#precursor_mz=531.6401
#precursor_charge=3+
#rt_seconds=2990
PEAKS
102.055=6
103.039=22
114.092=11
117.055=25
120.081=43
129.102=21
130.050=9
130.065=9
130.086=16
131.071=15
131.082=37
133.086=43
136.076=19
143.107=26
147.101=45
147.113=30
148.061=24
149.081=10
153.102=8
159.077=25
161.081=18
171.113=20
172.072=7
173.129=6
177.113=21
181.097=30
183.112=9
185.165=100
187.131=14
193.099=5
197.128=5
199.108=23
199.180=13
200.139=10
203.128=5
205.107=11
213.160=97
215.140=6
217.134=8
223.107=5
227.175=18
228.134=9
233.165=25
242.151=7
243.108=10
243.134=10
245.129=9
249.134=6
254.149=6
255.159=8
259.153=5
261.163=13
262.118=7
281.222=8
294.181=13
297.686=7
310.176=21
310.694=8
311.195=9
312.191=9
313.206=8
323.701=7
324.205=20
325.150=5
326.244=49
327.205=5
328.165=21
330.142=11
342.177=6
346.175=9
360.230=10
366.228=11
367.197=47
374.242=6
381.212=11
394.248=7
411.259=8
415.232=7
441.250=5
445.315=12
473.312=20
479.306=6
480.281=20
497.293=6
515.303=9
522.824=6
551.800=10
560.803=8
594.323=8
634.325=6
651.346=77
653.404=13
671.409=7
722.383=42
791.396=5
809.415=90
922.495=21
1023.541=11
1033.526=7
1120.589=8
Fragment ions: 120.08 [imm(F)], 129.10 [y1-H2O], 130.09 [y1-NH3], 131.08 [internal SA-CO], 136.08 [imm(Y)], 147.11 [y1], 159.08 [internal SA], 171.11 [internal IG], 172.07 [internal GN], 181.10 [internal PT-H2O], 185.17 [a2], 197.13 [internal TL-H2O], 199.11 [internal PT], 199.18 [internal LI-CO], 200.14 [internal NI-CO], 213.16 [b2], 215.14 [internal TL], 217.13 [internal FP-CO], 227.18 [internal LI], 228.13 [internal NI], 243.11 [internal AGN], 245.13 [internal FP], 294.18 [internal PTL-H2O], 310.18 [y2], 312.19 [internal PTL], 326.24 [b3], 328.17 [internal FPT-H2O], 330.14 [internal SAGN], 342.18 [internal GNIG], 346.18 [internal FPT], 367.20 [y3], 374.24 [internal LIF], 445.32 [a4], 473.31 [b4], 480.28 [y4], 551.80 [y11-H2O^2+], 560.80 [y11^2+], 594.32 [y5], 651.35 [y6], 653.40 [b6-H2O], 671.41 [b6], 722.38 [y7], 791.40 [y8-H2O], 809.42 [y8], 922.50 [y9], 1023.54 [y10], 1120.59 [y11]
Matches:
  VLIFPTLSAGNIGYK: 0.99
Mods: none; Molecular formula: C76H121N17O20; Mass error: +0.7 ppm; Intensity explained: 64%; Precursor neutral mass: 1591.898 Da; Specificity: one end was not made by the enzyme; Stretches of unproven order: V1-L2

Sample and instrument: Digestion protease: trypsin. MS2 spectra: HCD, acquired on Q Exactive HF.